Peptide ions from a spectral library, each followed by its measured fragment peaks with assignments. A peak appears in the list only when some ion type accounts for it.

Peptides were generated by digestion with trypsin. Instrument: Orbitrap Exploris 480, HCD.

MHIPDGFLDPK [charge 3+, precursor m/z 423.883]
110.07(7) imm H
120.08(65) imm F
129.10(7) y1-H2O
147.11(11) y1
226.16(10) y2-H2O
244.17(100) y2
269.10(28) b2
359.19(7) y3
382.19(46) b3
472.28(26) y4
619.35(5) y5
651.29(20) b6
676.37(6) y6
780.35(6) b7-H2O
798.36(6) b7
ID confidence: confident, 99%